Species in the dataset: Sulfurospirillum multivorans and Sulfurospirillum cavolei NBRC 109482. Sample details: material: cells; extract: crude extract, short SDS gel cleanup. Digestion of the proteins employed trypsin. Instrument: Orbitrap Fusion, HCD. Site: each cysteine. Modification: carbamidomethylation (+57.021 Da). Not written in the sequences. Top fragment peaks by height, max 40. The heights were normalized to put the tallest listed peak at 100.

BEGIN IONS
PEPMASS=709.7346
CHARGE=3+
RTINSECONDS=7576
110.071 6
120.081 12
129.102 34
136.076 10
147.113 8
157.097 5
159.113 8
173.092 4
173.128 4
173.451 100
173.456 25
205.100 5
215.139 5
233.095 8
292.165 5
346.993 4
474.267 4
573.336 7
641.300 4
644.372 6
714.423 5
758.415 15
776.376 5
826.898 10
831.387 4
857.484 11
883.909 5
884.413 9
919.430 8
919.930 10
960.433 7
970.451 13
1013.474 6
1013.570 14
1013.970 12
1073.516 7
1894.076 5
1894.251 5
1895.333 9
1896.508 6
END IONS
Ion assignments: 758.415 = y7 | 1013.570 = y10 | 857.484 = y8 | 233.095 = b2 | 573.336 = y5 | 644.372 = y6 | 714.423 = b7 | 205.100 = a2 | 474.267 = y4
Match: TMLLAAIESALGVVNAVDIAR
ID confidence: 90%
Modified residues: none
Calculated monoisotopic mass: 2126.1769 Da
Matched intensity: 17%
Bond coverage: 8 of 20
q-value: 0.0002
Source protein: Citrate lyase subunit beta (citE, A0AA86ANL9)
Location: 123-143
Stretches of unproven order: T1-M2, L3-I7, E8-L11, G12-V13, D18-R21